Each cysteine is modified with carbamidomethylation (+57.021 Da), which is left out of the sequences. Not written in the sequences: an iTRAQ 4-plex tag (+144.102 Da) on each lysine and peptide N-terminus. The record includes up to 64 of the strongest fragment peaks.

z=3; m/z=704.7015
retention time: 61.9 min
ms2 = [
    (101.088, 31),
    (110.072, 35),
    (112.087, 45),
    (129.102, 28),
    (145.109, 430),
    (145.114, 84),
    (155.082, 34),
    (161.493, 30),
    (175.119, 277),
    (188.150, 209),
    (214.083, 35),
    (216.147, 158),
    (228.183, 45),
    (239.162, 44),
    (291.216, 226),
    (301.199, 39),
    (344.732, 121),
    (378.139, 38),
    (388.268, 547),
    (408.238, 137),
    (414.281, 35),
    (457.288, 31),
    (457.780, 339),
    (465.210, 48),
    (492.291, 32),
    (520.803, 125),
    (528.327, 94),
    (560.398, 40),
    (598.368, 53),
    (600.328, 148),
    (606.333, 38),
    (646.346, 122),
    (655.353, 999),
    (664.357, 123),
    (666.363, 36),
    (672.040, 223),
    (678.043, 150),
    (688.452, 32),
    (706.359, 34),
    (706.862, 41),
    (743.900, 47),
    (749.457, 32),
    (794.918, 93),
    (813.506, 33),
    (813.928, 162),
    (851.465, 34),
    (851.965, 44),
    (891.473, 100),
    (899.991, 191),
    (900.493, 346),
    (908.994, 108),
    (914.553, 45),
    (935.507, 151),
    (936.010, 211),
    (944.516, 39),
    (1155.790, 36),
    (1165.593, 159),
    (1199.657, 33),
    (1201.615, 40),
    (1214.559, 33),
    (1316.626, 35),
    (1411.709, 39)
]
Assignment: APLKDEQEMRAS(+79.97)PK
Estimated probability: 99%
Modifications: phosphorylation on S12 | Formula: C79[13C]9H151N23[15N]3O29PS | Monoisotopic mass: 2111.0812 Da | Precursor error: +0.7 ppm | Intensity explained: 46% | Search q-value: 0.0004 | Protein: E3 ubiquitin-protein ligase MYCBP2 (Mycbp2, Q7TPH6) | Position in protein: 3046-3059 | Protein's organism: Mus musculus
Peak annotations: 291.22 = y1; 388.27 = y2; 216.15 = b1; 813.51 = b5; 1199.66 = b8; 600.33 = b8++; 743.90 = b10++; 457.29 = y3-H3PO4; 528.33 = y4-H3PO4; 408.24 = y6-H3PO4++; 944.52 = y7-H3PO4; 1201.62 = y9-H3PO4; 1316.63 = y10-H3PO4; 794.92 = y11-H3PO4++; 851.47 = y12-H3PO4++; 899.99 = y13-H3PO4++; 813.93 = b12-H3PO4++; 188.15 = a1; 672.04 = prec-H3PO4+++; 598.37 = int. PLKD; 112.09 = imm(R-NH3); 145.11 = whole tag; 851.97 = y12-H3PO4++ isotope; 900.49 = y13-H3PO4++ isotope

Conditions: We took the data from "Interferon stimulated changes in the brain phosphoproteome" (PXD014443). Sampled organism(s): Mus musculus. Experimental condition: material: primary astrocytes; extract: singly phosphorylated peptides; fraction: 2. The protein sample was treated with trypsin for digestion. For these measurements the instrument was Q Exactive.